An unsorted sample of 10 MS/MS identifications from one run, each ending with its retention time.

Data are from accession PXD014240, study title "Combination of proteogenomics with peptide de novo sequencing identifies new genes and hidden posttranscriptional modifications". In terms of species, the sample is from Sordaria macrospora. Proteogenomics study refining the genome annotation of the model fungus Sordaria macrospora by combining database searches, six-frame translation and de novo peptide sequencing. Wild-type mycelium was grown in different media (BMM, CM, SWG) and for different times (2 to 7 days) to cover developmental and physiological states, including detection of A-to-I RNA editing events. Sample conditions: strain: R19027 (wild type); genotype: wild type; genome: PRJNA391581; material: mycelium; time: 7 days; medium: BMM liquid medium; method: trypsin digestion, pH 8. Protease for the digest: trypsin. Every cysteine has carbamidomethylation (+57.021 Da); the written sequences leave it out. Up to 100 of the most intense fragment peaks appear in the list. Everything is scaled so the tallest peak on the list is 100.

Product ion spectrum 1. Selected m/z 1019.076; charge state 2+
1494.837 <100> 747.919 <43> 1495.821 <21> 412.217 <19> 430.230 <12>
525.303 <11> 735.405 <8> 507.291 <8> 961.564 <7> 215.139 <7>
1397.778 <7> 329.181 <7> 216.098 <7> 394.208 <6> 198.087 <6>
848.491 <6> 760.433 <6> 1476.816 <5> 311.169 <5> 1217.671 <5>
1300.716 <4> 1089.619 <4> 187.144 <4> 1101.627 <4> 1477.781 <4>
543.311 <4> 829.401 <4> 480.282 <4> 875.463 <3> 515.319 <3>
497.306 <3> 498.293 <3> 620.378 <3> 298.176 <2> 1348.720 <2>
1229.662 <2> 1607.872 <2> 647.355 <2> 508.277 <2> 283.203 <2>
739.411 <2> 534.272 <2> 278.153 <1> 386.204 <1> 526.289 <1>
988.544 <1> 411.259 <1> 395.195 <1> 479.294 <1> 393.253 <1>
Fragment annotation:
278.153	y2
534.272	y4
647.355	y5
760.433	y6
875.463	y7
988.544	y8
1101.627	y9
1300.716	y11
1397.778	y12
1494.837	y13
747.919	y13++
215.139	b2
329.181	b3
430.230	b4
543.311	b5
1476.816	y13-H2O
1477.781	y13-NH3
739.411	y13-NH3++
311.169	b3-H2O
412.217	b4-H2O
525.303	b5-H2O
526.289	b5-NH3
187.144	a2
515.319	a5
198.087	int. NT-H2O
216.098	int. NT
394.208	int. PPAQ
507.291	int. PPAQL
620.378	int. PPAQLL
Leading candidate: TLNTLPPAQLLDILQQMK
Confidence: 0.99
Could also be: -
Recorded at 108.5 min

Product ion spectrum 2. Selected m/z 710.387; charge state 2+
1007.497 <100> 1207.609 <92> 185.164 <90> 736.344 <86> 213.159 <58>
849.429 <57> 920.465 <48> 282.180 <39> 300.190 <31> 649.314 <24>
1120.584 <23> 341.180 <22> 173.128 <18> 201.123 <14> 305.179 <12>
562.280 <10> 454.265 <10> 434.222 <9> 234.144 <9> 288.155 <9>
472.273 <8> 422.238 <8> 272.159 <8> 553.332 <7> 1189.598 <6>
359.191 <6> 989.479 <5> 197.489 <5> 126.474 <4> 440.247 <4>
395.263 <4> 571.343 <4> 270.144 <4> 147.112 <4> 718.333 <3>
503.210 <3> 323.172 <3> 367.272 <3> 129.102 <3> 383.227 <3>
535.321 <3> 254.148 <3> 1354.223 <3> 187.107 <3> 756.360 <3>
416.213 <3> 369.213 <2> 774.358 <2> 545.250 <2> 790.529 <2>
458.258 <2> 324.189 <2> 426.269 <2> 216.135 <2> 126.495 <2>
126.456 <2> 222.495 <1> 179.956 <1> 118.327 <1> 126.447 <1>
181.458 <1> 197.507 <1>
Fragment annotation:
147.112	y1
234.144	y2
305.179	y3
434.222	y4
562.280	y5
649.314	y6
736.344	y7
849.429	y8
920.465	y9
1007.497	y10
1120.584	y11
1207.609	y12
213.159	b2
300.190	b3
571.343	b6
129.102	y1-H2O
216.135	y2-H2O
288.155	y3-NH3
416.213	y4-H2O
545.250	y5-NH3
718.333	y7-H2O
989.479	y10-H2O
1189.598	y12-H2O
282.180	b3-H2O
395.263	b4-H2O
553.332	b6-H2O
185.164	a2
173.128	int. SL-CO
187.107	int. VS
201.123	int. SL
254.148	int. LSA-H2O
272.159	int. LSA
359.191	int. SLSA
Leading candidate: IVSLSAISSQEASK
Confidence: 0.99
Could also be: -
Recorded at 42.6 min

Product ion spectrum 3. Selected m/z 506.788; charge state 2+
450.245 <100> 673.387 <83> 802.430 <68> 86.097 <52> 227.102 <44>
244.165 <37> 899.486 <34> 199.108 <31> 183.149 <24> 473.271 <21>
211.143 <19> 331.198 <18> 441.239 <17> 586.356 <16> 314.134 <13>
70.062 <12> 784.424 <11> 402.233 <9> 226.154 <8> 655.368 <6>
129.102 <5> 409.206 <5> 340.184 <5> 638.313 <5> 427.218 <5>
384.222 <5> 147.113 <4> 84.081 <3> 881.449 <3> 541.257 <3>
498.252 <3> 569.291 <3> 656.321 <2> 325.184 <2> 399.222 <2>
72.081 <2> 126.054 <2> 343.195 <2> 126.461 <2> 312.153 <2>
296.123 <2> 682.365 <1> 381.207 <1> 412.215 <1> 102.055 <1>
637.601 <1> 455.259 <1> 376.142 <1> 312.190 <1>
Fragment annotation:
147.113	y1
244.165	y2
331.198	y3
402.233	y4
473.271	y5
586.356	y6
673.387	y7
802.430	y8
899.486	y9
450.245	y9++
211.143	b2
340.184	b3
427.218	b4
129.102	y1-H2O
226.154	y2-H2O
384.222	y4-H2O
455.259	y5-H2O
784.424	y8-H2O
441.239	y9-H2O++
409.206	b4-H2O
183.149	a2
312.190	a3
399.222	a4
199.108	int. PE-CO
227.102	int. PE
296.123	int. PES-H2O
314.134	int. PES
343.195	int. SLAA
498.252	int. PESLA
569.291	int. PESLAA
84.081	K-NH3 immonium
86.097	L/I immonium
102.055	E immonium
Leading candidate: LPESLAASPK
Confidence: 0.99
Could also be: -
Recorded at 25.9 min

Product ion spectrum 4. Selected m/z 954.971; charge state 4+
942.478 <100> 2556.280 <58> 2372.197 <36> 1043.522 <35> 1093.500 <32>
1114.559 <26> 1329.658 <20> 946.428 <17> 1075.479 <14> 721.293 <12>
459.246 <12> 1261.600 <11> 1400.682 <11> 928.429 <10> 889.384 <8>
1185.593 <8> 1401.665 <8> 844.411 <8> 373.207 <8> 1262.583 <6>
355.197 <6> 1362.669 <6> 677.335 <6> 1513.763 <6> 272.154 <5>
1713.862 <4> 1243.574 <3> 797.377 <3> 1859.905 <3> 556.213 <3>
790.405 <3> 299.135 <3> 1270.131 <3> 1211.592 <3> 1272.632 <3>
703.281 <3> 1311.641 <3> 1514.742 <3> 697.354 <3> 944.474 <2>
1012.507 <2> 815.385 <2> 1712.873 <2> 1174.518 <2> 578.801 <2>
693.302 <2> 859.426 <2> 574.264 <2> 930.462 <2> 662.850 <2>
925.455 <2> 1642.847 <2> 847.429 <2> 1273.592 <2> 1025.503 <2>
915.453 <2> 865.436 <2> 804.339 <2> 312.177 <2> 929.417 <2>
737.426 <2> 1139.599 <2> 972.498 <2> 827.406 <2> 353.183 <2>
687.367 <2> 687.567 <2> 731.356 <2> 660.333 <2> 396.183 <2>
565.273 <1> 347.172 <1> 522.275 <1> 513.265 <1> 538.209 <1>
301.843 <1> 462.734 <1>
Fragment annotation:
312.177	y2
459.246	y3
574.264	y4
687.367	y5
942.478	y8
1043.522	y9
522.275	y9++
1114.559	y10
1185.593	y11
1272.632	y12
1329.658	y13
1400.682	y14
1513.763	y15
1712.873	y17
1859.905	y18
930.462	y18++
2372.197	y23
2556.280	y25
1362.669	y27++
915.453	y37++++
373.207	b4
815.385	b10
946.428	b11
1093.500	b12
1261.600	b14
827.406	y7-H2O
925.455	y8-NH3
462.734	y8-H2O++
1025.503	y9-H2O
513.265	y9-H2O++
1311.641	y13-H2O
1270.131	y25-NH3++
1713.862	y35-H2O++
355.197	b4-H2O
797.377	b10-H2O
928.429	b11-H2O
1075.479	b12-H2O
1243.574	b14-H2O
299.135	int. SPN
347.172	int. FAQ
353.183	int. PAPS
660.333	int. PNSTLF
Leading candidate: TGLTPGGSGSMFPAPSPNSTLFAQLAGSAATPGTIDFHR
Confidence: 0.99
Could also be: -
Recorded at 94.6 min

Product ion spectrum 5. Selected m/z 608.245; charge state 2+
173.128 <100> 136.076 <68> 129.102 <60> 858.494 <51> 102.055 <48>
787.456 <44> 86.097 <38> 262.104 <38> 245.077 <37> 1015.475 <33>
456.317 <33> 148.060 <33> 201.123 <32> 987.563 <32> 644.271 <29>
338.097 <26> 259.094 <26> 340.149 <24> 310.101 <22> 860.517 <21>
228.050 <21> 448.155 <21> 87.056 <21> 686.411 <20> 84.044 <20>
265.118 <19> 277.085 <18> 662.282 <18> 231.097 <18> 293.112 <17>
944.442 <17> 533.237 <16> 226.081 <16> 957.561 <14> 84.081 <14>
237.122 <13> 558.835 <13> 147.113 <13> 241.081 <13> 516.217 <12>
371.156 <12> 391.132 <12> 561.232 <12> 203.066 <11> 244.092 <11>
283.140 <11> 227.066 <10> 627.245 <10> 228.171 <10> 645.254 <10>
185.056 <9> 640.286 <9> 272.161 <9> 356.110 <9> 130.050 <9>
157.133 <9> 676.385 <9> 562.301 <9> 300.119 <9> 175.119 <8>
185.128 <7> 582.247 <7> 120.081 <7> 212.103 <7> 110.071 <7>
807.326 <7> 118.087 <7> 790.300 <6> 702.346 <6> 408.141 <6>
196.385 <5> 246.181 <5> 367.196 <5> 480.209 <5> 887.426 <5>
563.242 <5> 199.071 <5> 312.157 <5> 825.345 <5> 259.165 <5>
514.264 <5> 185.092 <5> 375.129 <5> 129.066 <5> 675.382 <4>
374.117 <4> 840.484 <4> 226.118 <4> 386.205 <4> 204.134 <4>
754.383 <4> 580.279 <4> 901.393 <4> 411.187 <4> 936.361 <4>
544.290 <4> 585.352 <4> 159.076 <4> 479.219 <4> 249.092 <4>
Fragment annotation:
148.060	y1
262.104	y2
277.085	b2
391.132	b3
448.155	b4
561.232	b5
662.282	b6
825.345	b7
130.050	y1-H2O
244.092	y2-H2O
245.077	y2-NH3
374.117	y3-NH3
644.271	b6-H2O
645.254	b6-NH3
807.326	b7-H2O
936.361	b8-H2O
249.092	a2
533.237	a5
272.161	int. GLT
386.205	int. NGLT
84.044	E-H2O immonium
86.097	L/I immonium
87.056	N immonium
102.055	E immonium
136.076	Y immonium
Leading candidate: M[Oxidation]ENGLTYENE
Confidence: 0.99
Could also be: -
Recorded at 28.4 min

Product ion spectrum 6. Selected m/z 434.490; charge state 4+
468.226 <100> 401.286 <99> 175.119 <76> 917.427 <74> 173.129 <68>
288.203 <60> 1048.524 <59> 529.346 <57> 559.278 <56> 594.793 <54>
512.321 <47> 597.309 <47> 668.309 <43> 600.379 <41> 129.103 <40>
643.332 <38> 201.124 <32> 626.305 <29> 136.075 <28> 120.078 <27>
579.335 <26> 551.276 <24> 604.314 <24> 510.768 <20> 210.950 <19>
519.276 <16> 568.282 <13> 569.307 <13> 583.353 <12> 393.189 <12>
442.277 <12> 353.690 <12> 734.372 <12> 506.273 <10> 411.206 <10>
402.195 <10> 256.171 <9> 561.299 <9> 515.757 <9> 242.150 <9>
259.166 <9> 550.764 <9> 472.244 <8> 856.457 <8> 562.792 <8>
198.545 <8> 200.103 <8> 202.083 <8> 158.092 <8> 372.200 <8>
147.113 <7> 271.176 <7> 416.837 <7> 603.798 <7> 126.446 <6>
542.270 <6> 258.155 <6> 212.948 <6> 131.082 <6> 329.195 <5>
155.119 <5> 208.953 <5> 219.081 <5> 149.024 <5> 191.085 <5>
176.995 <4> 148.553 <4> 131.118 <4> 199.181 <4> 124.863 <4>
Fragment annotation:
175.119	y1
288.203	y2
401.286	y3
529.346	y4
600.379	y5
258.155	b2
372.200	b3
597.309	b5
734.372	b6
411.206	b7++
468.226	b8++
1048.524	b9
568.282	b10++
603.798	b11++
158.092	y1-NH3
271.176	y2-NH3
512.321	y4-NH3
583.353	y5-NH3
561.299	y10-NH3++
402.195	b7-H2O++
917.427	b8-H2O
515.757	b9-H2O++
559.278	b10-H2O++
594.793	b11-H2O++
173.129	int. LS-CO
200.103	int. AQ
201.124	int. LS
202.083	int. SN
242.150	int. QI
Leading candidate: TRNPQHSNLSAQILR
Confidence: 0.99
Could also be: -
Recorded at 17.3 min

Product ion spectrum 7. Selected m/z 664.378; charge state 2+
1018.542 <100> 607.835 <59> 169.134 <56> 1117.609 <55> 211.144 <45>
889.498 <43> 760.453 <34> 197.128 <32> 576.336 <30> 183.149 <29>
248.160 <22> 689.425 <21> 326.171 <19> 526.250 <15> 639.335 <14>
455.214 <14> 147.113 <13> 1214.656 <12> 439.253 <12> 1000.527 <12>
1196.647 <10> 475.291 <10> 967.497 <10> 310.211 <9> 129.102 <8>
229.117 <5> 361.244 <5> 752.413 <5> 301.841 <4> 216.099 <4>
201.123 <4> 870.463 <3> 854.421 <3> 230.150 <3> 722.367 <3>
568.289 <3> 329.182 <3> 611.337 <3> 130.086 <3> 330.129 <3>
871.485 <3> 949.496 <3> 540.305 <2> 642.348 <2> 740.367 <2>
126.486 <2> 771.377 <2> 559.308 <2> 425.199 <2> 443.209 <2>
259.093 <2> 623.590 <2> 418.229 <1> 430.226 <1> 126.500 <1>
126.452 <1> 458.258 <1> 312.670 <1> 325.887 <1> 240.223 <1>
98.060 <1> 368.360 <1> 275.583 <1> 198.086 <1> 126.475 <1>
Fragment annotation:
147.113	y1
248.160	y2
361.244	y3
475.291	y4
576.336	y5
689.425	y6
760.453	y7
889.498	y8
1018.542	y9
1117.609	y10
559.308	y10++
1214.656	y11
607.835	y11++
211.144	b2
310.211	b3
439.253	b4
568.289	b5
639.335	b6
752.413	b7
967.497	b9
129.102	y1-H2O
130.086	y1-NH3
230.150	y2-H2O
458.258	y4-NH3
871.485	y8-H2O
1000.527	y9-H2O
1196.647	y11-H2O
949.496	b9-H2O
183.149	a2
540.305	a5
611.337	a6
169.134	int. PV-CO
197.128	int. PV
198.086	int. TN-H2O
201.123	int. VE-CO
216.099	int. TN
229.117	int. VE
259.093	int. EE
326.171	int. PVE
329.182	int. ITN
330.129	int. EEA
430.226	int. TNIT
455.214	int. PVEE
526.250	int. PVEEA
Leading candidate: LPVEEAITNITK
Confidence: 0.99
Could also be: -
Recorded at 55.2 min

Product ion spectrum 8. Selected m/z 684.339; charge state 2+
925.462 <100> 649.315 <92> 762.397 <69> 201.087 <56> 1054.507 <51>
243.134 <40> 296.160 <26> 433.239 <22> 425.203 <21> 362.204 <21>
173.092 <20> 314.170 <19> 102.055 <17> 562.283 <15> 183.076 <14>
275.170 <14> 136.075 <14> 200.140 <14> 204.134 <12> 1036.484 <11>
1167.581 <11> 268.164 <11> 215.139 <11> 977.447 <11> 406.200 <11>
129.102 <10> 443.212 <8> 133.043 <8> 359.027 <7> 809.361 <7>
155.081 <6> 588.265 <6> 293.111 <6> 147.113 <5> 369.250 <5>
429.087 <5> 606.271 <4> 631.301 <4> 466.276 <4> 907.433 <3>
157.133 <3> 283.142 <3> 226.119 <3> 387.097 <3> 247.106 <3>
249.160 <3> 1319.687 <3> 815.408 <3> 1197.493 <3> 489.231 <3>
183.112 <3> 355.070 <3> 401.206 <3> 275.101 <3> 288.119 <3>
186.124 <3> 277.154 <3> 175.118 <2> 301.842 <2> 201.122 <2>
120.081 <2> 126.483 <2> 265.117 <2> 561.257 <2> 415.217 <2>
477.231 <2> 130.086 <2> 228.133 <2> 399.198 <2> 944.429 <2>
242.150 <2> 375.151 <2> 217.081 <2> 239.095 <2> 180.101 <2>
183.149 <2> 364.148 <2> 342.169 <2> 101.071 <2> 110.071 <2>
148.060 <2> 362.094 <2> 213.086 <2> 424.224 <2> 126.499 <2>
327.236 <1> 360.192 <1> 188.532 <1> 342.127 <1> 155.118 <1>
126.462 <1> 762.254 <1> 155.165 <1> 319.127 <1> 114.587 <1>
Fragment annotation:
147.113	y1
204.134	y2
275.170	y3
362.204	y4
433.239	y5
562.283	y6
649.315	y7
762.397	y8
925.462	y9
1054.507	y10
1167.581	y11
201.087	b2
314.170	b3
443.212	b4
606.271	b5
129.102	y1-H2O
130.086	y1-NH3
186.124	y2-H2O
631.301	y7-H2O
1036.484	y10-H2O
183.076	b2-H2O
296.160	b3-H2O
425.203	b4-H2O
588.265	b5-H2O
102.055	a1
173.092	a2
415.217	a4
183.112	int. LS-H2O
201.122	int. LS
215.139	int. LE-CO
217.081	int. SE
243.134	int. LE
249.160	int. YL-CO
265.117	int. EY-CO
275.101	int. EY-H2O
277.154	int. YL
288.119	int. SEA
293.111	int. EY
375.151	int. SEAS
477.231	int. ALEY
136.075	Y immonium
Leading candidate: EALEYLSEASAGK
Confidence: 0.99
Could also be: -
Recorded at 43.9 min

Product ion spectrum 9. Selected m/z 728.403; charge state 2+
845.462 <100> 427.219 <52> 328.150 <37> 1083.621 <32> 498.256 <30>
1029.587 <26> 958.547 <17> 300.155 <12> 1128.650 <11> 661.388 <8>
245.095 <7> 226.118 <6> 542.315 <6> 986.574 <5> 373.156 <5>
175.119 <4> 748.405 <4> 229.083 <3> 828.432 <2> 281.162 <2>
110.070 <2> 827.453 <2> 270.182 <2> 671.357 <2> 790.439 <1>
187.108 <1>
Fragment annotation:
175.119	y1
748.405	y7
845.462	y8
958.547	y9
1029.587	y10
1128.650	y11
229.083	b2
328.150	b3
427.219	b4
498.256	b5
827.453	y8-H2O
828.432	y8-NH3
300.155	a3
270.182	int. VVA
Leading candidate: [Acetyl]-ADVVALPSPGGFKR
Confidence: 0.99
Could also be: -
Recorded at 63.1 min

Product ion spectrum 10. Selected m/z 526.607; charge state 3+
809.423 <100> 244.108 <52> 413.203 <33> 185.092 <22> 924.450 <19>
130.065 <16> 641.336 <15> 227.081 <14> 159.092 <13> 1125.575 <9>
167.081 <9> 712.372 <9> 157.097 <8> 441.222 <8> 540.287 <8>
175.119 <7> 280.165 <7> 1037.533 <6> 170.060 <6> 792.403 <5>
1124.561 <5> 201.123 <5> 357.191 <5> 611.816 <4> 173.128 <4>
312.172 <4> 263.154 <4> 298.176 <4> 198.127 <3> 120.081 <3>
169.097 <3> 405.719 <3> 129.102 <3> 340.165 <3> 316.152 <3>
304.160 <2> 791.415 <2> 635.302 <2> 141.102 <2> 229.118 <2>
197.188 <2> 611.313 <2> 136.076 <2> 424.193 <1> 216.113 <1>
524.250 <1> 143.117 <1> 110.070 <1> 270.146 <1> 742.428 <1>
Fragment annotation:
175.119	y1
304.160	y2
441.222	y3
540.287	y4
641.336	y5
712.372	y6
809.423	y7
924.450	y8
1037.533	y9
1124.561	y10
611.313	y11++
244.108	b2
357.191	b3
424.193	y3-NH3
791.415	y7-H2O
792.403	y7-NH3
216.113	a2
141.102	int. PA-CO
157.097	int. PS-CO
167.081	int. PS-H2O
169.097	int. PA
173.128	int. SI-CO
185.092	int. PS
201.123	int. SI
229.118	int. ID
270.146	int. PAT
280.165	int. IPS-H2O
298.176	int. IPS
316.152	int. SID
413.203	int. PSID
110.070	H immonium
159.092	W immonium
Leading candidate: WGIPSIDPATVHER
Confidence: 0.99
Could also be: -
Recorded at 54.6 min